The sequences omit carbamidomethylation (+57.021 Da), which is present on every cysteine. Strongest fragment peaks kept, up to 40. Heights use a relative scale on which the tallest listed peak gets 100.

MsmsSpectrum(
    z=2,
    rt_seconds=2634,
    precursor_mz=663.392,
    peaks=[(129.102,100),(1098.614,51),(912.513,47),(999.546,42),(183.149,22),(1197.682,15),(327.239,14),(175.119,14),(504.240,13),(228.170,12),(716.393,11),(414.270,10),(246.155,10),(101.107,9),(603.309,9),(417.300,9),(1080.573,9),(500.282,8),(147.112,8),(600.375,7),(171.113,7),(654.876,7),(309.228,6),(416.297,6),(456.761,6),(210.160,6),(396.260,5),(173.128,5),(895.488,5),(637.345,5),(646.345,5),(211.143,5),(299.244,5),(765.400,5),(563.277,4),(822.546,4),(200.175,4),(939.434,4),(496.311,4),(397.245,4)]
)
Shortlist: {"KVVSPVLVNNEK": "99%"}
Elemental formula: C59H104N16O18
Monoisotopic mass: 1324.7715 Da
Bonds covered: 8 of 11
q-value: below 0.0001
Measured neutral mass: 1324.769 Da
What each peak is:
a1: 101.107
y1-H2O: 129.102
y1: 147.112
a2: 200.175
b2-H2O: 210.160
b2-NH3: 211.143
b2: 228.170
a3: 299.244
b3-H2O: 309.228
b3: 327.239
b4-H2O: 396.260
b4-NH3: 397.245
b4: 414.270
y8²⁺: 456.761
y4: 504.240
y5: 603.309
precursor-NH3²⁺: 654.876
y6: 716.393
b8: 822.546
y8-NH3: 895.488
y8: 912.513
y9: 999.546
y10: 1098.614
y11: 1197.682

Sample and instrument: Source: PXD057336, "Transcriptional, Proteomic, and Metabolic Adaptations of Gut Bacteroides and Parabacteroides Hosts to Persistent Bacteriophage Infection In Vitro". The digest was prepared with trypsin. Acquisition details: instrument Orbitrap Exploris 480, fragmentation HCD.